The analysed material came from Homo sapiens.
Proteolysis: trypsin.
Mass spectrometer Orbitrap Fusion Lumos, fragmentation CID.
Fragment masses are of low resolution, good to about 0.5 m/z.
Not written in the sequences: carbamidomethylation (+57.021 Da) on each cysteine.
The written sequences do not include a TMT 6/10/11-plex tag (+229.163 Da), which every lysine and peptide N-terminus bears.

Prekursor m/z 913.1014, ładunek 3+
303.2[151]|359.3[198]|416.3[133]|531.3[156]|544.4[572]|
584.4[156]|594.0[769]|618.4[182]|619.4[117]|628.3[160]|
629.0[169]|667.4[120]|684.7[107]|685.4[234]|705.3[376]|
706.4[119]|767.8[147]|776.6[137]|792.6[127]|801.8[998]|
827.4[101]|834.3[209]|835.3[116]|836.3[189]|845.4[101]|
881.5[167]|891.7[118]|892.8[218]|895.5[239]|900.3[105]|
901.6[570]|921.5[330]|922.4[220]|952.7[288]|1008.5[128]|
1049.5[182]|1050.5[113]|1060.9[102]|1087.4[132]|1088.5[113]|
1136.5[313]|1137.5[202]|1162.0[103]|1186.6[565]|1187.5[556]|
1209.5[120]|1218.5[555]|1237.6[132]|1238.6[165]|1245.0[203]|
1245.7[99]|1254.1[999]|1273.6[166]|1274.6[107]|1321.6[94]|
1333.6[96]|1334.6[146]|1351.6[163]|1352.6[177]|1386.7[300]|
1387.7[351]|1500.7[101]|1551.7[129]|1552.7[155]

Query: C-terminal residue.
Arginine, i.e. R.

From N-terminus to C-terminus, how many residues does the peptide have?
The peptide has 23 residues.

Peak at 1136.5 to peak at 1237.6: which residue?
The gap comes to 101.1. The residue that fits is threonine (T), residue mass 101.0.

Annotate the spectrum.
303.2 → y3 +AGR
416.3 → y4 +L
531.3 → y5 +D
618.4 → y6 +S
705.3 → y7 +S
834.3 → y8 +E
921.5 → y9 +S
1049.5 → y10 +Q
1136.5 → y11 +S
1237.6 → y12 +T
1351.6 → y13 +N
1551.7 → y15 +SL
776.6 → y15^2+
359.3 → b1 +E
584.4 → b3 +PQ
685.4 → b4 +T
845.4 → b5 +C
1087.4 → b7 +NQ
544.4 → b7^2+
1186.6 → b8 +V
1386.7 → b10 +SL
1500.7 → b11 +N
801.8 → b12^2+ +T
952.7 → b15^2+ +SQS
1162.0 → b19^2+
1218.5 → b20^2+ +L
1333.6 → y13-H2O
1334.6 → y13-NH3
827.4 → b5-H2O
792.6 → b12-H2O^2+
1245.7 → a9
667.4 → b4-H2O or y13-H2O^2+
706.4 → y7 iso1
835.3 → y8 iso1
922.4 → y9 iso1
1050.5 → y10 iso1
1088.5 → b7 iso1
1137.5 → y11 iso1
1552.7 → y15 iso1

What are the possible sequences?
{"EPQTCNQVSLNTSQSESSDLAGR": "near certain"}

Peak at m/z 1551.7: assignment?
Peak at m/z 1551.7, assigned y15: the last 15 residues (SLNTSQSESSDLAGR), charge 1+.